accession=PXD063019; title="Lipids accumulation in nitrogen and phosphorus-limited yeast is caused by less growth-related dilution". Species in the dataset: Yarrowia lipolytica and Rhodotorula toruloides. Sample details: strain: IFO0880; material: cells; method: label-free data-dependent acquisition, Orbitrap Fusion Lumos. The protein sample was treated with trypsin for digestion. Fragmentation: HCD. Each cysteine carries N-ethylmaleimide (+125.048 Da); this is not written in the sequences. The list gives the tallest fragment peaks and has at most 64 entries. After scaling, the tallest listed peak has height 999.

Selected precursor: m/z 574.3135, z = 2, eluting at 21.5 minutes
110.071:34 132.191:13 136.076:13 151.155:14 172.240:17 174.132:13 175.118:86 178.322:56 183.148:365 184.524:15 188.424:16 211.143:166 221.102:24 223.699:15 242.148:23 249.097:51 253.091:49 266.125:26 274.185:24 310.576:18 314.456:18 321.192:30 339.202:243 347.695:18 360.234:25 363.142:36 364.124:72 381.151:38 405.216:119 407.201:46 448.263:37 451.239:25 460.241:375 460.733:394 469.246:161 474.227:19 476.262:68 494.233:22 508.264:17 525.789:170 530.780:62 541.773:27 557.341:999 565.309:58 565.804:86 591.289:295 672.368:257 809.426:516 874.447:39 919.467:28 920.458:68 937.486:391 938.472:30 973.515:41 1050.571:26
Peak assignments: 110.071 = H immonium | 175.118 = y1 | 183.148 = a2 | 211.143 = b2 | 242.148 = int IQ | 253.091 = int HD | 266.125 = int QH | 274.185 = y2 | 321.192 = b3-H2O | 339.202 = b3 | 381.151 = int QHD | 405.216 = y7++ | 448.263 = a4 | 460.241 = y8-H2O++ | 460.733 = y8-NH3++ | 469.246 = y8++ | 476.262 = b4 | 494.233 = int IQHD | 525.789 = y9++ | 557.341 = y5 | 565.309 = parent-H2O++ | 565.804 = parent-NH3++ | 591.289 = b5 | 672.368 = y6 | 809.426 = y7 | 874.447 = b8 | 919.467 = y8-H2O | 920.458 = y8-NH3 | 937.486 = y8 | 973.515 = b9 | 1050.571 = y9
What it could be:
  PIQHDPSVVR	99%
Theoretical neutral mass: 1146.6146 Da
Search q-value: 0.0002